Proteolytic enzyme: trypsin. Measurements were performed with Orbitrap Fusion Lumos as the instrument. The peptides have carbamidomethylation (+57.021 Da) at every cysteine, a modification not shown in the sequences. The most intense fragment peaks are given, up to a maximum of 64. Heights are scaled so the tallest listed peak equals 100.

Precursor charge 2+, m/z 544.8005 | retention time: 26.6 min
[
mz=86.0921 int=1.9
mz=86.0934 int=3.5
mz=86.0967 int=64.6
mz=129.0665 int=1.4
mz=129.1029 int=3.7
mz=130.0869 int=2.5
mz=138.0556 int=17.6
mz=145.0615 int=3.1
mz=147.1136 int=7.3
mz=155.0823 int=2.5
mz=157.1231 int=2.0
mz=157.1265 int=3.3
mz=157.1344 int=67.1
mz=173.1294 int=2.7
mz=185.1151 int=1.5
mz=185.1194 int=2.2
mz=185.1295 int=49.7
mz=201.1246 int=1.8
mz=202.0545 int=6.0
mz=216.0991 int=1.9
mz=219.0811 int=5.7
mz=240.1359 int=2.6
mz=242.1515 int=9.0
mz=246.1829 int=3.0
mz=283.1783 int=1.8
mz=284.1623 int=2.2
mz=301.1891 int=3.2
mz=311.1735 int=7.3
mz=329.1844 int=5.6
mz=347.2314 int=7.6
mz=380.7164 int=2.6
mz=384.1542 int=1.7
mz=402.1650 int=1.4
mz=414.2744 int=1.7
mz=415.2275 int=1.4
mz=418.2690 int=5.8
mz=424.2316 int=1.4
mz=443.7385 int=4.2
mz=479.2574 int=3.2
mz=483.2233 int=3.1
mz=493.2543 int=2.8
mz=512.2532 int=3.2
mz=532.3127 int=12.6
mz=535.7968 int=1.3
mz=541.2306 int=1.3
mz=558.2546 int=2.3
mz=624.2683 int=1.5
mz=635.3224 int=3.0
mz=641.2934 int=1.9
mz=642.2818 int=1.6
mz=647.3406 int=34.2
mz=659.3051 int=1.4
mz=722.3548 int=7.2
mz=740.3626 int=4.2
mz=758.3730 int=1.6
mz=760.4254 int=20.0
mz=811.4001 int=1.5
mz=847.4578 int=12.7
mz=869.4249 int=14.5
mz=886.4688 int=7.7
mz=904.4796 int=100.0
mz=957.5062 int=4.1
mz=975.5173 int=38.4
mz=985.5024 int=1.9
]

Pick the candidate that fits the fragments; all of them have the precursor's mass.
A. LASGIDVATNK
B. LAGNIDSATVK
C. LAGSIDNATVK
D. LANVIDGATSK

LAGSIDNATVK (C).

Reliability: 99%
Labelled peaks: 86.0967 -> imm. L/I | 129.0665 -> int. AG | 129.1029 -> y1-H2O+ | 130.0869 -> y1-NH3+ | 145.0615 -> int. GS | 147.1136 -> y1+ | 157.1344 -> a2+ | 173.1294 -> int. SI-CO | 185.1295 -> b2+ | 201.1246 -> int. SI | 216.0991 -> int. AGS | 242.1515 -> b3+ | 246.1829 -> y2+ | 301.1891 -> a4+ | 311.1735 -> b4-H2O+ | 329.1844 -> b4+ | 347.2314 -> y3+ | 380.7164 -> y7++ | 402.1650 -> int. DNAT | 415.2275 -> y8-H2O++ | 418.2690 -> y4+ | 424.2316 -> y8++ | 443.7385 -> y9-H2O++ | 479.2574 -> y10-H2O++ | 532.3127 -> y5+ | 535.7968 -> parent-H2O++ | 647.3406 -> y6+ | 760.4254 -> y7+ | 847.4578 -> y8+ | 886.4688 -> y9-H2O+ | 904.4796 -> y9+ | 957.5062 -> y10-H2O+ | 975.5173 -> y10+